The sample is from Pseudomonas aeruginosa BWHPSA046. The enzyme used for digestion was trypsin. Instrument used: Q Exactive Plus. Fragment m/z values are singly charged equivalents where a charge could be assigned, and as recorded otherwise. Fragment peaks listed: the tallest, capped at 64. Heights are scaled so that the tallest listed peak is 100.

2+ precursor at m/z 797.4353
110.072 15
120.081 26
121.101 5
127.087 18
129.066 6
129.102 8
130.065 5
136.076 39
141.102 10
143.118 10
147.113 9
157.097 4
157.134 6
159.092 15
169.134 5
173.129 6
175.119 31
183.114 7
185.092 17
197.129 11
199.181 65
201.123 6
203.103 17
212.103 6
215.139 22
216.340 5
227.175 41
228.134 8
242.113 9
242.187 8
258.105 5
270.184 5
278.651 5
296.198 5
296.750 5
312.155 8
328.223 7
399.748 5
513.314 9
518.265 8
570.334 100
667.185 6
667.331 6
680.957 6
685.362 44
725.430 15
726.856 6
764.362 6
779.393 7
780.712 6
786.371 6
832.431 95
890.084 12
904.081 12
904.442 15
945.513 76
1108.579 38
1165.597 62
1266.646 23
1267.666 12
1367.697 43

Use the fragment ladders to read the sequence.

For precursor m/z 797.4353 and charge 2+: neutral mass 1592.856 Da.

y series, C-terminal residue first, counted from water plus a proton (19.018):
y1 175.119: +156.101 = R
y(n) 513.314: +338.195 = residues left unassigned
y(n) 570.334: +57.020 = G
y(n) 685.362: +115.028 = D
y(n) 832.431: +147.069 = F
y(n) 945.513: +113.082 = L/I
y(n) 1108.579: +163.066 = Y
y(n) 1165.597: +57.018 = G
y(n) 1266.646: +101.049 = T
y(n) 1367.697: +101.051 = T
Intact peptide (MH+) less the final y ion: 226.17 = possibly L/I + L/I

Take a proton (1.007) as the start and read the b series from the N-terminus:
b2 227.175: +226.168 = possibly L/I + L/I
b3 328.223: +101.048 = T

The steps fix [gap 226.168]TTGYLFDG[gap 338.195]R, where a mass stands for residues that they leave open. Read L as L or I.

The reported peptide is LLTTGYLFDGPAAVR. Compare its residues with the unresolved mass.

The gap of 226.168 is LL, calculated 226.168.
The gap of 338.195 is PAAV, calculated 338.195.
Whole peptide: calculated 1592.856 Da, measured 1592.856.

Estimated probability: 0.99
Fragment ions: y1+ +R 175.12, y5+ 513.31, y6+ +G 570.33, y7+ +D 685.36, y8+ +F 832.43, y9+ +L 945.51, y10+ +Y 1108.58, y11+ +G 1165.60, y12+ +T 1266.65, y13+ +T 1367.70, b2+ +LL 227.18, b3+ +T 328.22, a2+ 199.18, TT-H2O internal 185.09, LT-H2O internal 197.13, TT internal 203.10, LT internal 215.14, Imm-F 120.08, Imm-Y 136.08